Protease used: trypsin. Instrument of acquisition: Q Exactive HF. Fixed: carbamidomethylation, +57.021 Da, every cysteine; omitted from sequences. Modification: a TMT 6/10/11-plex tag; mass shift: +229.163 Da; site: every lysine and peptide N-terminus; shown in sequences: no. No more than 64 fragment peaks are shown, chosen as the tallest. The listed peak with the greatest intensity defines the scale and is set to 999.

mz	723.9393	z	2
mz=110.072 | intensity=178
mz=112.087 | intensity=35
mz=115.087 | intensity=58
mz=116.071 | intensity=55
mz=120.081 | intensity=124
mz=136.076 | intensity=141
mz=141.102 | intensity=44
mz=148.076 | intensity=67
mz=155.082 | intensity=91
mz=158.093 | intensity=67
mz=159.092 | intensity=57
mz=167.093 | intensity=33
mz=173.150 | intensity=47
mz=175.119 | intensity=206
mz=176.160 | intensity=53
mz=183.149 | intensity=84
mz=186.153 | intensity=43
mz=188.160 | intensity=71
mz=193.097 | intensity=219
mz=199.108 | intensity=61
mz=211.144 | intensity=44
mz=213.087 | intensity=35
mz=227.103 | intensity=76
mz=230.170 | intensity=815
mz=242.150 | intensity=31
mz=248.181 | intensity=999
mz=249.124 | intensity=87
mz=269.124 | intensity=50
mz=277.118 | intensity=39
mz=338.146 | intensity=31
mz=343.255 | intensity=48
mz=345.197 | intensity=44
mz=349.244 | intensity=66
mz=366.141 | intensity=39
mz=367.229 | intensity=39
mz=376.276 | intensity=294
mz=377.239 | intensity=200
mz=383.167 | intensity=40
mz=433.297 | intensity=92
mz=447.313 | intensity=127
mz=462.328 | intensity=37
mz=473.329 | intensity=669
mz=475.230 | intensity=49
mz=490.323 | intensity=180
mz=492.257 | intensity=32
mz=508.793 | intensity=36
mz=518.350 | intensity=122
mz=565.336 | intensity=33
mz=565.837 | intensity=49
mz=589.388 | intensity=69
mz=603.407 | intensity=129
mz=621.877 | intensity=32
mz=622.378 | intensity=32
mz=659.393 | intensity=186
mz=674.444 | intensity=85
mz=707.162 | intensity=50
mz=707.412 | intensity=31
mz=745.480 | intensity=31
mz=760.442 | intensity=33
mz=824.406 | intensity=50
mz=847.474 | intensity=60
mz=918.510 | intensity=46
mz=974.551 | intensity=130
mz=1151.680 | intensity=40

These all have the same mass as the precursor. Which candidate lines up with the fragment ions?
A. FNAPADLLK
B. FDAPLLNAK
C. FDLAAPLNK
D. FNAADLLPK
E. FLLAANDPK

Final answer: E, FLLAANDPK.

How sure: secure, 99%
Peak identities:
F immonium 120.081
intact tag 230.170
a1+ 349.244
y1+ 376.276
b1+ 377.239
a2+ 462.328
y2+ 473.329
b2+ 490.323
b3+ 603.407
b4+ 674.444
b5+ 745.480
b7+ 974.551